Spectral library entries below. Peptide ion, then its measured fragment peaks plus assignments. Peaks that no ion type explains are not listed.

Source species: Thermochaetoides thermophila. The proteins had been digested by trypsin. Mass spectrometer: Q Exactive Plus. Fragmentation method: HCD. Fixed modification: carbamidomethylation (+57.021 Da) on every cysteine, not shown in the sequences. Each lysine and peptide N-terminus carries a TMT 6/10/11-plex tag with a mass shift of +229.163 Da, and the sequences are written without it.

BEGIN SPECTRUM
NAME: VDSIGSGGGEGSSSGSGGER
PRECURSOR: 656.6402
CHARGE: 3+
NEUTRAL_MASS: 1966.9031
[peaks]
(102.055 15) imm E|(115.050 8) int. GG|(145.061 10) int. GS|(157.060 5) int. SS-H2O
(159.076 6) int. GE-CO|(169.060 4) int. GE-H2O|(172.071 5) int. GGG|(175.071 4) int. SS
(175.119 19) y1|(184.071 7) int. GSG-H2O|(187.071 29) int. GE|(202.082 6) int. GSG
(230.170 22) cleaved tag|(244.093 17) int. GGE|(259.104 9) int. GSGG|(301.114 4) int. GGGE
(301.244 4) a1|(329.239 8) b1|(359.659 4) y8-H2O++|(361.183 7) y3
(401.177 3) y4-NH3|(418.204 10) y4|(444.266 19) b2|(503.303 5) a3
(505.237 15) y5|(513.289 8) b3-H2O|(531.298 57) b3|(562.258 46) y6
(616.387 19) a4|(626.372 11) b4-H2O|(631.280 3) y7-H2O|(644.382 51) b4
(649.291 57) y7|(701.404 47) b5|(718.313 5) y8-H2O|(736.322 64) y8
(760.443 10) a6|(770.430 10) b6-H2O|(788.435 31) b6|(805.350 4) y9-H2O
(823.355 36) y9|(827.449 7) b7-H2O|(845.457 28) b7|(862.369 12) y10-H2O
(874.487 4) a8|(880.376 100) y10|(902.480 30) b8|(941.494 3) b9-H2O
(959.500 35) b9|(991.409 7) y11-H2O|(1009.419 9) y11|(1060.548 6) a10
(1066.443 14) y12|(1088.541 15) b10|(1123.460 8) y13|(1145.562 5) b11
(1180.478 4) y14
END SPECTRUM
ID confidence: confident

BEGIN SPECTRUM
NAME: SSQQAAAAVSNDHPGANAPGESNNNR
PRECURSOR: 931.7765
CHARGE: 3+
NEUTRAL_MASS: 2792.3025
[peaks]
(110.071 51) imm H|(155.082 4) int. PG|(175.119 10) y1|(225.098 5) int. DH-CO
(226.119 4) int. PGA|(230.170 13) cleaved tag|(235.119 7) int. HP|(253.093 3) int. DH
(289.162 4) y2|(317.110 4) int. SND|(317.202 6) b1|(340.161 7) int. PGAN
(404.234 5) b2|(411.199 10) int. PGANA|(416.176 3) int. VSND|(454.168 4) int. SNDH
(504.298 3) a3|(517.247 3) y4|(532.294 12) b3|(604.281 15) y5
(632.357 5) a4|(640.786 5) y13-NH3++|(649.299 18) y13++|(660.352 16) b4
(703.391 3) a5|(708.823 12) y14-H2O++|(717.824 5) y14++|(718.327 5) y14++ 13C
(731.390 21) b5|(740.360 5) b13-NH3++|(748.870 21) b13++|(774.433 3) a6
(790.339 5) y7|(802.426 28) b6|(817.400 4) b15-NH3++|(825.909 8) b15++
(861.427 6) b16++|(869.387 3) y8-H2O|(870.365 8) y8-NH3|(873.466 33) b7
(875.880 5) y17++|(887.398 80) y8|(909.440 5) b17-H2O++|(918.446 17) b17++
(925.415 5) y18++|(925.770 14) precursor-H2O+++|(926.102 30) precursor-NH3+++|(944.501 44) b8
(953.965 12) b18++|(958.435 17) y9|(1043.570 28) b9|(1055.449 4) y10-NH3
(1067.489 3) y22++|(1072.477 18) y10|(1095.520 5) b21++|(1130.610 6) b10
(1143.512 9) y11|(1183.513 3) y12-NH3|(1200.536 20) y12|(1244.652 5) b11
(1279.578 3) y13-H2O|(1280.567 12) y13-NH3|(1297.590 100) y13|(1342.655 4) b12-NH3
(1359.672 34) b12|(1434.653 4) y14|(1496.729 4) b13
END SPECTRUM
ID confidence: confident

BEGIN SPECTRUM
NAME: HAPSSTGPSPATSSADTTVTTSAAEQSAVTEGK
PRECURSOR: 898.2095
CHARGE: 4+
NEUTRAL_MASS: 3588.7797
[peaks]
(157.097 6) int. PS-CO|(159.076 7) int. TG|(169.097 7) int. AP|(185.092 8) int. PS
(201.087 5) int. AE|(230.114 5) int. SAA|(230.170 20) cleaved tag|(240.098 6) int. EQ-H2O
(258.109 5) int. EQ|(272.124 5) int. PSS|(367.229 5) b1|(376.276 21) y1
(425.226 5) b7-H2O++|(433.297 71) y2|(434.231 6) b7++|(438.266 19) b2
(517.270 12) b9-H2O++|(526.273 23) b9++|(562.340 37) y3|(610.317 14) b11++
(651.838 10) b12-H2O++|(660.840 10) b12++|(663.388 100) y4|(695.351 8) b13-H2O++
(709.383 8) b5|(738.871 5) b14-H2O++|(739.375 6) b14-H2O++ 13C|(762.456 49) y5
(774.385 6) b15-H2O++|(774.888 7) b15-H2O++ 13C|(783.393 6) b15++|(810.434 12) b6
(833.494 25) y6|(840.907 14) b16++|(867.455 18) b7|(882.424 6) b17-H2O++
(891.426 12) b17++|(902.516 7) y7-H2O|(920.531 22) y7|(932.949 27) b18-H2O++
(941.953 10) b18++|(982.483 18) b19-H2O++|(991.487 9) b19++|(1023.540 4) a9
(1033.006 10) b20-H2O++|(1042.018 7) b20++|(1048.583 8) y8|(1051.539 36) b9
(1177.627 8) y9|(1219.621 10) b11|(1248.662 5) y10|(1320.670 4) b12
END SPECTRUM
ID confidence: fairly confident

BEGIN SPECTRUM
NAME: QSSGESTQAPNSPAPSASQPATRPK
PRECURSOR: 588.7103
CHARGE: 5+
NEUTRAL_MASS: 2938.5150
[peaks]
(141.102 6) int. AP-CO|(157.097 6) int. SP-CO|(167.082 7) int. SP-H2O|(169.097 7) int. AP
(184.108 2) int. PN-CO|(185.092 7) int. SP|(187.071 4) int. GE|(212.103 23) int. PN
(230.114 7) int. TQ|(230.171 8) cleaved tag|(238.118 6) int. SPA-H2O|(256.129 4) int. SPA
(281.124 12) int. PNS-H2O|(283.140 2) int. APN|(299.135 26) int. PNS|(301.151 3) int. TQA
(358.228 7) b1|(370.172 6) int. APNS|(441.275 3) y6-NH3++|(445.262 7) b2
(449.787 24) y6++|(456.932 12) y11+++|(467.225 6) int. PNSPA|(473.329 7) y2
(505.303 3) y7-NH3++|(513.817 5) y7++|(532.292 12) b3|(557.332 14) y8++
(592.852 24) y9++|(627.357 3) y10-H2O++|(636.368 51) y10++|(675.888 7) y11-H2O++
(684.894 100) y11++|(690.364 8) a5|(718.358 42) b5|(720.414 15) y12++
(760.429 3) y13-NH3++|(768.940 26) y13++|(777.392 3) a6|(787.378 12) b6-H2O
(805.389 16) b6|(812.450 8) y14++|(869.484 2) y15++|(878.443 3) a7
(881.541 6) y6-NH3|(888.431 7) b7-H2O|(898.568 18) y6|(906.438 10) b7
(1006.501 3) a8|(1016.479 3) b8-H2O|(1034.492 13) b8|(1105.533 21) b9
(1113.656 4) y8|(1368.774 3) y11
END SPECTRUM
ID confidence: confident